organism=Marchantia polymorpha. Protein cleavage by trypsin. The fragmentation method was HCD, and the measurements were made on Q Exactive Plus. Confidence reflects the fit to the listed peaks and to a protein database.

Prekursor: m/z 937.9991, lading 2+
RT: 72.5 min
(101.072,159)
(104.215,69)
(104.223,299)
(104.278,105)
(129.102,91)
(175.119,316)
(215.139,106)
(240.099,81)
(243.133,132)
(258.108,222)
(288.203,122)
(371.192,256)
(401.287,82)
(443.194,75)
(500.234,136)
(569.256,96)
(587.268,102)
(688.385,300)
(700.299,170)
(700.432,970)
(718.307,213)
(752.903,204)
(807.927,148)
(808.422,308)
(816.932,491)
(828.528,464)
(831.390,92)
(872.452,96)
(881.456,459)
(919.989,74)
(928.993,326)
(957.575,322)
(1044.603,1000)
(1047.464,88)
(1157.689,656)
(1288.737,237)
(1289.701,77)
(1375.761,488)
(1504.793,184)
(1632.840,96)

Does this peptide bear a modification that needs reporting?
No.

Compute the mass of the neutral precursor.
Multiplying (m/z − 1.00728) by 2 gives a neutral mass of 1873.984 Da.

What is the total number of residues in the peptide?
Peptide length = 16 residues.

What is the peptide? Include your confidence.
IEQESMLSEKPTTLLR (99%)

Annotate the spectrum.
immonium Q = 101.072, y1 = 175.119, a2 = 215.139, internal-EQ-H2O = 240.099, b2 = 243.133, internal-EQ = 258.108, y2 = 288.203, b3 = 371.192, y3 = 401.287, b4 = 500.234, b5-H2O = 569.256, b5 = 587.268, y12(2+) = 688.385, b6-H2O = 700.299, y6 = 700.432, b6 = 718.307, y13(2+) = 752.903, y14-H2O(2+) = 807.927, y14-NH3(2+) = 808.422, y14(2+) = 816.932, y7 = 828.528, b7 = 831.390, y15-H2O(2+) = 872.452, y15(2+) = 881.456, p-H2O(2+) = 928.993, y8 = 957.575, y9 = 1044.603, b9 = 1047.464, y10 = 1157.689, y11 = 1288.737, y12 = 1375.761, y13 = 1504.793

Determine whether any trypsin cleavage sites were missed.
Count: 0.

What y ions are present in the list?
y1, y2, y3, y6, y7, y8, y9, y10, y11, y12, y13, y14 and y15.

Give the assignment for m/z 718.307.
The peak at m/z 718.307 belongs to b6, i.e. the first 6 residues (IEQESM), charge 1+.

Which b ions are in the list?
b2, b3, b4, b5, b6, b7 and b9.